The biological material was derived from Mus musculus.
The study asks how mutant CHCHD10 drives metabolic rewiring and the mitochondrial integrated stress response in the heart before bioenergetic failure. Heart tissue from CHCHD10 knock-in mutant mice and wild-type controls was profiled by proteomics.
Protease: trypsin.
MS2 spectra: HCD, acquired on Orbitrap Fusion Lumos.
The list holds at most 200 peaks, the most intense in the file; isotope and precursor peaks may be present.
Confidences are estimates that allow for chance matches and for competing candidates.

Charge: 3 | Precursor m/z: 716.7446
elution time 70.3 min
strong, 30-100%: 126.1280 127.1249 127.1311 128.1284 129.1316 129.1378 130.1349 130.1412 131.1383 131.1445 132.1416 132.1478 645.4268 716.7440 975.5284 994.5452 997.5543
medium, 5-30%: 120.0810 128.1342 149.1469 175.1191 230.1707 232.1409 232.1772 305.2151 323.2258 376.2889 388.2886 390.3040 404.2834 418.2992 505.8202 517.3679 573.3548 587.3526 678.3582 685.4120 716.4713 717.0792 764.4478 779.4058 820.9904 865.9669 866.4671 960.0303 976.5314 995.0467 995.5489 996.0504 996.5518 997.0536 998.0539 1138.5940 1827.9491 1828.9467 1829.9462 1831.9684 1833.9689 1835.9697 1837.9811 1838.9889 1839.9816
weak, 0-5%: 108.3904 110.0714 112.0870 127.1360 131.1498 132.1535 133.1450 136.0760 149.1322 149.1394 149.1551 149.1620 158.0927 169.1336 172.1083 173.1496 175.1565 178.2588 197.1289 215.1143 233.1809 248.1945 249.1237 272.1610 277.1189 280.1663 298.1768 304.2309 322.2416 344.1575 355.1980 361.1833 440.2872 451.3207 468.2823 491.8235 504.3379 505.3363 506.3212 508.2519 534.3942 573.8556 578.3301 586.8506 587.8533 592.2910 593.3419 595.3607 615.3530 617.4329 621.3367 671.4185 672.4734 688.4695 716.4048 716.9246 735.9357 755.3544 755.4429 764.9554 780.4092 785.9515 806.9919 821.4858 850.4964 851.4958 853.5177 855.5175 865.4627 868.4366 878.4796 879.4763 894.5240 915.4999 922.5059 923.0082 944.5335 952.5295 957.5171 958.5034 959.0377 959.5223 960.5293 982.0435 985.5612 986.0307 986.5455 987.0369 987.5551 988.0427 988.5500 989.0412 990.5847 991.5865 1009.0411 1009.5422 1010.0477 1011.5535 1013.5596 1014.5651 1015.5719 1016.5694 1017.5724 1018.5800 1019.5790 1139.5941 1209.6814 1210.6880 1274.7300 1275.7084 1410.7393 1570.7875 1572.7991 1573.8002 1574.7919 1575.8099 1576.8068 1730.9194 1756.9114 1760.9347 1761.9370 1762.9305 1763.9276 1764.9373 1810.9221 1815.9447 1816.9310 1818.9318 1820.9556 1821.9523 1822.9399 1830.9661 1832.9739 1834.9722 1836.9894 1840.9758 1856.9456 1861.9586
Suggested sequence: [TMTpro]-IC[Carbamidomethyl]K[TMTpro]YPVTGLFEGR
Certainty: 0.99
Elemental formula: C86[13C]14H160N20[15N]4O25S | Theoretical neutral mass: 2147.2058 Da | Precursor error: +2.9 ppm | Matched intensity: 66% | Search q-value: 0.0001 | Source protein: Myomesin 2 (Myom2, Q14BI5) | Location: 439-451 | Species: Mus musculus | Order taken from the database: none
Identified fragments: y1 (175.1191); y2 (232.1409); y3 (361.1833); y4 (508.2519); y5 (621.3367); y6 (678.3582); y7 (779.4058); y8 (878.4796); y9 (975.5284); y10 (1138.5940); y11++ (785.9515); y12 (1730.9194); y12++ (865.9669); b1 (418.2992); b2 (578.3301); b3++ (505.8202); b4++ (587.3526); b6++ (685.4120); b7++ (735.9357); b8++ (764.4478); b9++ (820.9904); b10++ (894.5240); b11++ (959.0377); y1-NH3 (158.0927); y2-NH3 (215.1143); y3-NH3 (344.1575); y9-H2O (957.5171); y9-NH3 (958.5034); b8-H2O++ (755.4429); a1 (390.3040); prec+++ (716.7440); int PV-CO (169.1336); int PV (197.1289); int FE-CO (249.1237); int TGL (272.1610); int FE (277.1189); int PVT-H2O (280.1663); int PVT (298.1768); int PVTG (355.1980); int PVTGL (468.2823); int C[Carbamidomethyl]K[TMTpro] (593.3419); int PVTGLF (615.3530); imm R-NH3 (112.0870); imm F (120.0810); imm Y (136.0760); intact tag (305.2151); tag reporter (126.1280); tag reporter (127.1249); tag reporter (127.1311); tag reporter (127.1360); tag reporter (128.1284); tag reporter (128.1342); tag reporter (129.1316); tag reporter (129.1378); tag reporter (130.1349); tag reporter (130.1412); tag reporter (131.1383); tag reporter (131.1445); tag reporter (131.1498); tag reporter (132.1416); tag reporter (132.1478); tag reporter (132.1535); tag reporter (133.1450); b3++ isotope (506.3212); b4++ isotope (587.8533); prec+++ isotope (717.0792); b8++ isotope (764.9554); y7 isotope (780.4092); b9++ isotope (821.4858); y12++ isotope (866.4671); y8 isotope (879.4763); y9 isotope (976.5314); y10 isotope (1139.5941)